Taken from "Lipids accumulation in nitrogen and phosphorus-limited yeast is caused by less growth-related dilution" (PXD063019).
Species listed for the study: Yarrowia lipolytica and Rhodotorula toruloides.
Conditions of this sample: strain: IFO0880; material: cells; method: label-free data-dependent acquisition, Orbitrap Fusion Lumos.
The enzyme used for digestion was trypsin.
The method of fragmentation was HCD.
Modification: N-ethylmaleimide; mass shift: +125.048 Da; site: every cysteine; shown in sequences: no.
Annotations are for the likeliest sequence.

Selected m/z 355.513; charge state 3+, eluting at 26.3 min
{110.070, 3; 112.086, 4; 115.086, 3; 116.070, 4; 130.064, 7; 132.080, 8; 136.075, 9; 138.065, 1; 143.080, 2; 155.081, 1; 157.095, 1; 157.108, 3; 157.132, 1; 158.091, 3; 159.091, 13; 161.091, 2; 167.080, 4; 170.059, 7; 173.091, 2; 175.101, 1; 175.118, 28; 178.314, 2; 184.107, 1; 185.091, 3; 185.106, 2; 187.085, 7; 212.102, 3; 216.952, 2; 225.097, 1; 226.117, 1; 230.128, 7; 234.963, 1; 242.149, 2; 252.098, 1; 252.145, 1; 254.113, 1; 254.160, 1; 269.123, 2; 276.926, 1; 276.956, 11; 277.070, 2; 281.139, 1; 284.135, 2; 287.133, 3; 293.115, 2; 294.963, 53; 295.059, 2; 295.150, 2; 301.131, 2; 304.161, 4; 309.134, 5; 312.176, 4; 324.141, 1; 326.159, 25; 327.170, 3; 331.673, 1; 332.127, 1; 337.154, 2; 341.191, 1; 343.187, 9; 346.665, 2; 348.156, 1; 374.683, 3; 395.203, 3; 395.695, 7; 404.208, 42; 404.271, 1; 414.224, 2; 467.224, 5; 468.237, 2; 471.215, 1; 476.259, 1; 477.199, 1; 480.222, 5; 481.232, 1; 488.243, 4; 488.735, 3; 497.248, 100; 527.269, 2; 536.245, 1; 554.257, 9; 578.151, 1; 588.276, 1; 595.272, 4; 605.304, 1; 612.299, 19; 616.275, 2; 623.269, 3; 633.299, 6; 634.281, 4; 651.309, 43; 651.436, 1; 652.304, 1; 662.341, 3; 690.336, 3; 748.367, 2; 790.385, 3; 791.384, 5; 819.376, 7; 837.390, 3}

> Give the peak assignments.
112.086 [immonium R-NH3], 136.075 [immonium Y], 157.095 [internal-PS-CO], 157.108 [y1-H2O+], 158.091 [y1-NH3+], 159.091 [immonium W], 167.080 [internal-PS-H2O], 175.118 [y1+], 185.091 [internal-PS], 230.128 [a2+], 254.160 [internal-RP], 287.133 [y2-NH3+], 293.115 [internal-YE], 304.161 [y2+], 326.159 [y5++], 341.191 [internal-RPS], 343.187 [internal-WR], 348.156 [internal-PSY], 395.203 [y6-H2O++], 395.695 [y6-NH3++], 404.208 [y6++], 414.224 [b3+], 467.224 [y3+], 477.199 [internal-PSYE], 488.243 [y7-H2O++], 488.735 [y7-NH3++], 497.248 [y7++], 527.269 [internal-WRPS], 536.245 [y4-H2O+], 554.257 [y4+], 633.299 [y5-H2O+], 634.281 [y5-NH3+], 651.309 [y5+], 790.385 [y6-NH3+]

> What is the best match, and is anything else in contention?
AWRPSYER
Posterior probability: 99%